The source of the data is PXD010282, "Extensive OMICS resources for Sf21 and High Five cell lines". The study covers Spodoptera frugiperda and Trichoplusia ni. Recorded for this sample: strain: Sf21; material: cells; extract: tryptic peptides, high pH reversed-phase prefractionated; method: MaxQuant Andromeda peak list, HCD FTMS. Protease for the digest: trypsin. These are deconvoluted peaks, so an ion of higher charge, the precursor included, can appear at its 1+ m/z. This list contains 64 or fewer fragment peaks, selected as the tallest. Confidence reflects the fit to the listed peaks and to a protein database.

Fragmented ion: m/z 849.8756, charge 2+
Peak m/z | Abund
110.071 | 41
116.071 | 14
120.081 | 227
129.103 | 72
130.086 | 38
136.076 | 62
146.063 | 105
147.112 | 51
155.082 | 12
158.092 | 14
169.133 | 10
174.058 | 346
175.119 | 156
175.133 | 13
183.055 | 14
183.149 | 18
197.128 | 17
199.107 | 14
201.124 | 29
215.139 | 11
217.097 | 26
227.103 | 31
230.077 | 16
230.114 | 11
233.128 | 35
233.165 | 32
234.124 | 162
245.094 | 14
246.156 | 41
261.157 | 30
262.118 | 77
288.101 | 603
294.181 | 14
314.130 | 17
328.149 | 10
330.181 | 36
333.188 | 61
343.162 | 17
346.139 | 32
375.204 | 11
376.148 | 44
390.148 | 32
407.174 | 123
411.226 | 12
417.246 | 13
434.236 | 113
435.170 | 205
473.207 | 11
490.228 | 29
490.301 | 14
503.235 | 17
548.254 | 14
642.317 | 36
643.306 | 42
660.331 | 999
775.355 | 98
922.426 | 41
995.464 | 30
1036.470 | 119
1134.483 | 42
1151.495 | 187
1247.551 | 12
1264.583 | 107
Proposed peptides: {"[+42.0106]-MNFLDNFDPETSAR": "near certain"}
PTMs: acetylation on the N-terminus; Calculated mass: 1697.7355 Da; Precursor mass error: +0.7 ppm; Neutral mass: 1697.737 Da; Order not fixed by the main ion series: P9-E10
Peak assignments: 660.331 is y6; 288.101 is b2; 174.058 is b1; 120.081 is Imm-F; 435.170 is b3; 1151.495 is y10; 234.124 is int. NF-CO; 175.119 is y1; 407.174 is a3; 1036.470 is y9; 434.236 is y4; 1264.583 is y11; 146.063 is a1; 775.355 is y7; 262.118 is int. NF; 333.188 is y3; 643.306 is y6-NH3; 246.156 is y2; 922.426 is y8; 642.317 is y6-H2O; 233.165 is int. FL-CO; 227.103 is int. PE; 261.157 is int. FL; 490.228 is int. NFLD; 343.162 is int. LDN; 230.077 is int. DN; 548.254 is b4; 158.092 is y1-NH3; 199.107 is int. PE-CO; 1247.551 is y11-NH3; 375.204 is int. NFL; 328.149 is int. PET